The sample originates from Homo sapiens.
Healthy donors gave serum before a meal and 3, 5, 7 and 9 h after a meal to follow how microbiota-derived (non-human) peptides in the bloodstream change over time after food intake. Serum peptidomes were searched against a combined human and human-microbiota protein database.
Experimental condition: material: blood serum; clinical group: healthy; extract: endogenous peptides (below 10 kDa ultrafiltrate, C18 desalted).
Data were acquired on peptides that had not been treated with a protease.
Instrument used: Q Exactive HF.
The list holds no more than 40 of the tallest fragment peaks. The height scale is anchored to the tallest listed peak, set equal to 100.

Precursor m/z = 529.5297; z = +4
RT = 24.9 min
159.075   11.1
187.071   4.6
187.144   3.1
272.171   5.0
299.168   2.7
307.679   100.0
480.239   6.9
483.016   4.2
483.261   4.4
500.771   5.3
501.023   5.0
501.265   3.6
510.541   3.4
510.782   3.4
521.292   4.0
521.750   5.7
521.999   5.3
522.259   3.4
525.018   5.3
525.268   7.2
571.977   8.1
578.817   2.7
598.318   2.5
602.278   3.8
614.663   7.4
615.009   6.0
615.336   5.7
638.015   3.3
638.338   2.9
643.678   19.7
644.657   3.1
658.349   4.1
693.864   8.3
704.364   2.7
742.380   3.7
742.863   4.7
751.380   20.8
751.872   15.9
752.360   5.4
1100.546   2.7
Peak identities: y2+ +PR at 272.17; y4++ +WR at 307.68; y7++ +TED at 480.24; y9++ +ED at 602.28; y13+++ at 571.98; y14+++ +K at 614.66; y15+++ +S at 643.68; y16++++ +A at 500.77; b2+ +DA at 187.07; b10++ at 578.82; b12++ +TE at 693.86; b13++ +D at 751.38; y4-NH3++ at 299.17; b13-H2O++ at 742.38; b13-NH3++ at 742.86; a2+ at 159.08; precursor-H2O++++ at 525.02; precursor-NH3++++ at 525.27; y16++++ 13C at 501.02
Interpretation: DASKKRLIEDTEDWRPR (99%)
Modifications: none | Elemental formula: C90H147N29O30 | Theoretical neutral mass: 2114.0869 Da | Matched intensity: 71% | Backbone bonds with an ion: 9 of 16 | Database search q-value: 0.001 | Protein match: PDZ and LIM domain protein 5 (PDLIM5, Q96HC4) | Position in protein: 258-274 | Neutral mass: 2114.090 Da | Order not fixed by the main ion series: K5-I8, E9-D10, T11-E12, W14-R15, P16-R17